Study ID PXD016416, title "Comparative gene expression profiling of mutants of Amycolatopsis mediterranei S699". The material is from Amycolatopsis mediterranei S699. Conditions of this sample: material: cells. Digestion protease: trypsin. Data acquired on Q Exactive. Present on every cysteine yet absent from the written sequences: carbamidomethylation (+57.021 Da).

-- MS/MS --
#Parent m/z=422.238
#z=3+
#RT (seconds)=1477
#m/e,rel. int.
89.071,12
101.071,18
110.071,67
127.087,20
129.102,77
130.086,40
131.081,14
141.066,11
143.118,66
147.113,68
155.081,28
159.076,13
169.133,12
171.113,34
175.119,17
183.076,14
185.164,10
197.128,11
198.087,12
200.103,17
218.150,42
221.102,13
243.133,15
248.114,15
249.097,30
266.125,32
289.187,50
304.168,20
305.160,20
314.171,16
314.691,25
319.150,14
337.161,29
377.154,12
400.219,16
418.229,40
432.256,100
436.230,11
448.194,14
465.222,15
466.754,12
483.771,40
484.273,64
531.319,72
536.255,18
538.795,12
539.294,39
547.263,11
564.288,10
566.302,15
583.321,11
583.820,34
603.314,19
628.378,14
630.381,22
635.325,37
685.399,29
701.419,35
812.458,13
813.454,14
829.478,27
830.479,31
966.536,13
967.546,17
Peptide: VAQHQAVIEAAK
Confidence in the match: confident, 99%
Calculated mass: 1263.6935 Da
Matched intensity: 52%
Backbone bonds with an ion: 10 of 11
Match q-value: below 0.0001
From protein: Nucleotide-diphosphate-sugar epimerase/NmrA family protein (RAM_15580, A0A9R0U8A6)
Location: 81-92
Neutral mass: 1263.692 Da
Stretches of unproven order: V7-I8
Peaks accounted for:
* 129.102 = y1-H2O
* 147.113 = y1
* 110.071 = Imm-H
* 143.118 = a2
* 289.187 = y3
* 218.150 = y2
* 130.086 = y1-NH3
* 483.771 = y9 2+
* 418.229 = y4
* 635.325 = b6
* 701.419 = y7
* 171.113 = b2
* 266.125 = internal QH
* 337.161 = internal AQH
* 829.478 = y8
* 630.381 = y6
* 101.071 = Imm-Q
* 200.103 = internal AQ
* 400.219 = y4-H2O
* 314.171 = internal IEA
* 465.222 = internal AQHQ
* 243.133 = internal IE
* 966.536 = y9
* 812.458 = y8-NH3
* 538.795 = y10-H2O 2+
* 436.230 = b4
* 583.321 = y11 2+
* 547.263 = b5-NH3
* 564.288 = b5